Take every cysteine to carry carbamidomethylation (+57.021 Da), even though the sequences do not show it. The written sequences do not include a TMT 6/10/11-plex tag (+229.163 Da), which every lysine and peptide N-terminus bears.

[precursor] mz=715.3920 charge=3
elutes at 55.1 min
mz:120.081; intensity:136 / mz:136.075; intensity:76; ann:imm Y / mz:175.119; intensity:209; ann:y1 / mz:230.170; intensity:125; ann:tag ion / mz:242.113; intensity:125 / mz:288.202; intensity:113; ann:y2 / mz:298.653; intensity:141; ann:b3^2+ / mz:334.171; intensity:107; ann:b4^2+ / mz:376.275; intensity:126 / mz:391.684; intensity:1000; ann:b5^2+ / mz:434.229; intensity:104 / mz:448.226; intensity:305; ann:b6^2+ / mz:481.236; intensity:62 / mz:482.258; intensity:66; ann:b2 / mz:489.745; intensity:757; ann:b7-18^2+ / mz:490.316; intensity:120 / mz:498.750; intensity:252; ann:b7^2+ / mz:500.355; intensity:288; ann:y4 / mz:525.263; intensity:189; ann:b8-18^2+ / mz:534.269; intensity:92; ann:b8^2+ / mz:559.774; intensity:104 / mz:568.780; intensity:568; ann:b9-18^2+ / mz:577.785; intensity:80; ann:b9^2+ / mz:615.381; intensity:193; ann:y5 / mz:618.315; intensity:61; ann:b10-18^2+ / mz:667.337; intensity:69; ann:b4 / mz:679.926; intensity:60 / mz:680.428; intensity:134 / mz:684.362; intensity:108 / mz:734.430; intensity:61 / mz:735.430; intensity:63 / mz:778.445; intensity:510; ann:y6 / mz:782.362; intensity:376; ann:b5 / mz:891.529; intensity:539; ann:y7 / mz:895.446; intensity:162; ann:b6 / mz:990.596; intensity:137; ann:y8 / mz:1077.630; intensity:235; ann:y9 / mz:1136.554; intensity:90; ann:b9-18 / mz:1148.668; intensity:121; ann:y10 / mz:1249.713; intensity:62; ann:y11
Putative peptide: HDNADLTASVLYDVLLR, 99%
Modified residues: only the fixed ones; Mass error: +3.1 ppm; Bonds covered: 14 of 16; Order taken from the database: H1-D2, V14-L15

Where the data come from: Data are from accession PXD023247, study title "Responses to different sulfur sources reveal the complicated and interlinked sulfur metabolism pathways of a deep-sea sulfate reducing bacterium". Derived from Oceanidesulfovibrio marinus. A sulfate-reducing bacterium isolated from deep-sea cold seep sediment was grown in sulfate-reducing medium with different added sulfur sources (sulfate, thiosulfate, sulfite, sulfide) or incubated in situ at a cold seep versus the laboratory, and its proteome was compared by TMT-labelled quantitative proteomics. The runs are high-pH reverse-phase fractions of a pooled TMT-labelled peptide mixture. Recorded for this sample: run type: fraction series; strain: CS1; material: cells. Digested with trypsin. The instrument was Q Exactive Plus, and the fragmentation method was HCD.